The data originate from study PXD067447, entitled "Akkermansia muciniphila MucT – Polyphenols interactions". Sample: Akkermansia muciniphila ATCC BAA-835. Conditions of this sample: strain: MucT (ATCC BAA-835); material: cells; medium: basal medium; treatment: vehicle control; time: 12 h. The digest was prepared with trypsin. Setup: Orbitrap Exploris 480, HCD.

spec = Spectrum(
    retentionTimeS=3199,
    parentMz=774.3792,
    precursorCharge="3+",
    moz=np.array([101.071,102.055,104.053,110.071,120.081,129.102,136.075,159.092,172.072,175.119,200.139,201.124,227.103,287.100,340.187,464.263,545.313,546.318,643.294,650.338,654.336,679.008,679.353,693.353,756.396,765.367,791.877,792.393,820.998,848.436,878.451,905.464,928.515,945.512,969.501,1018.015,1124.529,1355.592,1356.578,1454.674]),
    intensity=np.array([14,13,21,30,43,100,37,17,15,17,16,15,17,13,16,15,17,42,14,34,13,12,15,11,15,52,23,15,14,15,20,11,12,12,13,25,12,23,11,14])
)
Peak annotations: y1 +R 175.119, y4 +AFA 464.263, y5 +W 650.338, y6 +D 765.367, y7 +I 878.451, y9 +DM 1124.529, y11 +GC[Propionamide] 1355.592, y12 +V 1454.674, y13++ +K 791.877, y14++ +I 848.436, y16++ +EL 969.501, y17++ +P 1018.015, y17+++ 679.008, b2 +GN 172.072, b3 +D 287.100, internal-PE 227.103, internal-PEL 340.187, imm(E) 102.055, imm(M) 104.053, imm(F) 120.081, imm(W) 159.092
Candidate: GNDPELIKVGC[Propionamide]DMIDWAFAR, probability 70%